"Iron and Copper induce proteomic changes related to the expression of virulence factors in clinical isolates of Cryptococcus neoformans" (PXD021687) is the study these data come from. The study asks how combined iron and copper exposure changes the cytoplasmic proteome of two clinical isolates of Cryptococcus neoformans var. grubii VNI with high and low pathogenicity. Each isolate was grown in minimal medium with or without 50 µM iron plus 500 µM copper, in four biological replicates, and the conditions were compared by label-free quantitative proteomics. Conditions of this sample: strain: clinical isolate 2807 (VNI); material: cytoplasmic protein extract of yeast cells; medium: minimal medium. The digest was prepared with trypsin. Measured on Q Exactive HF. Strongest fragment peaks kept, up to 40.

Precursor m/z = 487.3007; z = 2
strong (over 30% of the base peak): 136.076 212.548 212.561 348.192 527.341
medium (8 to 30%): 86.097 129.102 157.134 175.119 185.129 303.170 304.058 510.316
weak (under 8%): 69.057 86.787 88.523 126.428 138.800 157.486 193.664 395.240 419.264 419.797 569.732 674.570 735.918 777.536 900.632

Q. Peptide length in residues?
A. 8 amino acid residues.

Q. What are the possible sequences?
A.
#1 LAYVPVRR | fairly confident, 95%

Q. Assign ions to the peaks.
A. 175.119 y1+ +R, 527.341 y4+ +PVR, 395.240 y6++ +YV, 185.129 b2+ +LA, 348.192 b3+ +Y, 510.316 y4-NH3+, 157.134 a2+, 86.097 immonium L/I, 136.076 immonium Y

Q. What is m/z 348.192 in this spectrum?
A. m/z 348.192 is assigned as b3+, that is, the first 3 residues (LAY), charge 1+.

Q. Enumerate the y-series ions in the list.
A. y1, y4 and y6.

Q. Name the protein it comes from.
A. Saccharopepsin (CNAG_00581, J9VH59), residues 292 to 299.